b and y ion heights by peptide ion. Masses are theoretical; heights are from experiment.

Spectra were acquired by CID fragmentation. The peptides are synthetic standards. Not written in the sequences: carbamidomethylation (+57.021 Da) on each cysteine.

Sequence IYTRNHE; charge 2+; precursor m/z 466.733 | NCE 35
148.060;15 y1,
277.155;20 b2,
278.135;3 y4^2,
285.119;6 y2,
324.677;2 b5^2,
328.659;17 y5^2,
378.202;4 b3,
393.206;86 b6^2,
399.162;25 y3,
410.191;52 y6^2,
534.303;5 b4,
555.263;8 y4,
648.346;12 b5,
656.311;100 y5,
785.405;18 b6,
819.374;13 y6

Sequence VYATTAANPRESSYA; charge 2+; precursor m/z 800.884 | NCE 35
253.118;3 y2,
263.139;5 b2,
334.176;4 b3,
340.150;2 y3,
405.193;2 y7^2,
427.182;4 y4,
435.224;4 b4,
497.733;2 y9^2,
523.275;1 b10^2,
536.271;4 b5,
556.225;3 y5,
583.775;3 y11^2,
587.796;2 b11^2,
607.309;14 b6,
631.312;2 b12^2,
634.299;8 y12^2,
669.818;11 y13^2,
674.828;11 b13^2,
678.346;14 b7,
712.326;31 y6,
751.350;4 y14^2,
756.360;32 b14^2,
792.389;19 b8,
809.379;100 y7,
889.441;1 b9,
923.422;82 y8,
994.459;76 y9,
1045.542;7 b10,
1065.496;41 y10,
1166.544;22 y11,
1174.585;4 b11,
1261.617;6 b12,
1267.591;12 y12,
1338.628;9 y13,
1348.649;10 b13

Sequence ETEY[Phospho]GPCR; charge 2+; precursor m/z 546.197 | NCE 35
175.119;14 y1,
231.098;3 b2,
335.150;5 y2,
360.140;16 b3,
431.152;42 y6^2,
432.202;59 y3,
481.676;8 y7^2,
489.224;100 y4,
603.170;4 b4,
660.191;4 b5,
732.253;41 y5,
861.296;12 y6,
917.275;3 b7,
962.344;2 y7

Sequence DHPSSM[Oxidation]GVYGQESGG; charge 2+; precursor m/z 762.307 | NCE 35
220.093;2 y3,
253.093;5 b2,
349.135;7 y4,
350.146;2 b3,
437.178;3 b4,
477.194;3 y5,
495.703;1 b9^2,
524.210;3 b5,
534.215;25 y6,
588.243;8 b11^2,
652.764;45 b12^2,
671.245;10 b6,
696.280;62 b13^2,
697.279;87 y7,
724.791;38 b14^2,
728.267;6 b7,
796.347;2 y8,
827.335;100 b8,
853.369;8 y9,
990.399;73 b9,
1000.404;5 y10,
1047.420;8 b10,
1087.436;4 y11,
1175.479;28 b11,
1271.521;9 y13,
1304.521;22 b12

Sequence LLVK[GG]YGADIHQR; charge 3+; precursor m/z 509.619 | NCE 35
220.622;2 y3^2,
227.175;11 b2,
277.164;12 y4^2,
303.178;4 y2,
326.244;2 b3,
334.677;1 y5^2,
370.196;1 y6^2,
398.707;5 y7^2,
440.236;5 y3,
480.238;17 y8^2,
487.769;3 b8^2,
553.320;2 y4,
568.382;4 b4,
601.307;31 y9^2,
650.841;100 y10^2,
668.347;1 y5,
707.383;6 y11^2,
731.445;2 b5,
796.406;2 y7,
959.469;3 y8,
974.531;3 b8

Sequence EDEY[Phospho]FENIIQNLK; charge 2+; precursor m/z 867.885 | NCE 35
260.197;2 y2,
374.119;25 b3,
421.758;3 y7^2,
486.280;3 y8^2,
502.298;35 y4,
615.382;100 y5,
617.149;11 b4,
681.329;4 y10^2,
728.466;27 y6,
745.850;26 y11^2,
764.217;16 b5,
803.363;20 y12^2,
842.509;53 y7,
893.260;8 b6,
971.552;34 y8,
1007.303;8 b7,
1118.620;33 y9,
1120.387;34 b8,
1233.471;22 b9,
1361.650;20 y10,
1475.573;4 b11,
1490.693;2 y11,
1588.657;11 b12

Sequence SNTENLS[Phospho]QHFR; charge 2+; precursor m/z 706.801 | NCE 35
202.082;3 b2,
303.130;15 b3,
322.187;50 y2,
377.655;4 y5^2,
432.173;25 b4,
434.197;4 y6^2,
459.246;79 y3,
491.219;6 y7^2,
546.215;24 b5,
587.305;46 y4,
606.264;79 y9^2,
619.746;33 b10^2,
659.299;62 b6,
663.285;38 y10^2,
754.303;100 y5,
826.298;10 b7,
867.387;26 y6,
954.356;6 b8,
981.430;57 y7,
1091.415;12 b9,
1110.473;11 y8,
1211.521;6 y9,
1238.484;21 b10

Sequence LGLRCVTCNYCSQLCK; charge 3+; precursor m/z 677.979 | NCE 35
274.647;2 y4^2,
307.143;17 y2,
350.202;2 b6^2,
398.178;6 y6^2,
400.726;8 b7^2,
420.228;17 y3,
440.298;3 b4,
479.710;17 y7^2,
480.741;12 b8^2,
536.731;8 y8^2,
537.763;26 b9^2,
548.286;11 y4,
600.329;5 b5,
616.746;22 y9^2,
619.294;72 b10^2,
635.318;54 y5,
667.270;15 y10^2,
699.397;33 b6,
742.826;8 b12^2,
795.349;100 y6,
796.820;33 y12^2,
800.445;15 b7,
806.855;19 b13^2,
863.397;28 b14^2,
874.870;4 y13^2,
931.412;6 y14^2,
943.412;34 b15^2,
958.412;25 y7,
959.923;13 y15^2,
960.475;14 b8,
1072.455;15 y8,
1074.518;12 b9,
1232.486;5 y9,
1237.582;4 b10,
1333.533;2 y10